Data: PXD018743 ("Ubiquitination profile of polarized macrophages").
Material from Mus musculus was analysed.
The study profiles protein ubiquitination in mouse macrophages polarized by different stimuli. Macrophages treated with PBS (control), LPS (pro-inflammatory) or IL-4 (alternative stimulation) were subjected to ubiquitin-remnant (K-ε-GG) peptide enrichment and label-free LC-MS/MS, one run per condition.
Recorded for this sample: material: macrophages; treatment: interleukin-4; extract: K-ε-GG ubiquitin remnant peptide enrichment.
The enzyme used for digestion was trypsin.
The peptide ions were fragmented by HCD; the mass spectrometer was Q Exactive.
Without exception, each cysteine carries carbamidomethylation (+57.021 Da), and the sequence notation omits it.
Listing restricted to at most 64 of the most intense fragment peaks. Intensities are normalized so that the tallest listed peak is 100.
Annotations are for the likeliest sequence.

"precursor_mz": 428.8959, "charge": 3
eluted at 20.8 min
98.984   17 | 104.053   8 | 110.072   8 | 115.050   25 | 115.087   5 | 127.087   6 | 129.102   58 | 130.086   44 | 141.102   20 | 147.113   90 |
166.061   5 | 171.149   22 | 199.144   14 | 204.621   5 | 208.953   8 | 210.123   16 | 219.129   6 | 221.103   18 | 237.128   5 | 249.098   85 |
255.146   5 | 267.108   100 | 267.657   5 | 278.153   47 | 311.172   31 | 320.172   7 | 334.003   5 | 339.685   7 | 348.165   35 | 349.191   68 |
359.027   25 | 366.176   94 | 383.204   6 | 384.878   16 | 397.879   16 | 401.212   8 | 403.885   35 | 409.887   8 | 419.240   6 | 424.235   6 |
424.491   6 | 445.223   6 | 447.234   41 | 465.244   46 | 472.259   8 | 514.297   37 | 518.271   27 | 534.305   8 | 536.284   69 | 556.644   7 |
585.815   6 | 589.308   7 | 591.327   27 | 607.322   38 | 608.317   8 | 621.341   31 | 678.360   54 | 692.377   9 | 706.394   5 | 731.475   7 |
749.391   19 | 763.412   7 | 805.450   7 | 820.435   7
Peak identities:
y1 +K 147.113
y2 +M 278.153
y3 +A 349.191
y4 +K[GG] 591.327
y5 +S 678.360
y5^2 339.685
y6 +A 749.391
y7 +A 820.435
b2 +EH 267.108
b3 +V 366.176
b4 +V 465.244
b5 +A 536.284
b6 +A 607.322
y1-18 129.102
y1-17 130.086
b2-18 249.098
b3-18 348.165
b4-18 447.234
b5-18 518.271
b6-18 589.308
internal VV-28 171.149
internal VV 199.144
internal ASK[GG]-18 383.204
internal ASK[GG] 401.212
internal K[GG]AM 445.223
immonium M 104.053
immonium H 110.072
Candidates:
- EHVVAASK[GG]AMK - 0.99
Chemical formula: C54H93N17O17S
Theoretical neutral mass: 1283.6656 Da
Error: +0.2 ppm
Share of listed intensity explained: 70%
Backbone bonds with an ion: 9 of 10
Species: Mus musculus
Measured neutral mass: 1283.666 Da
Order not shown by the fragments: E1-H2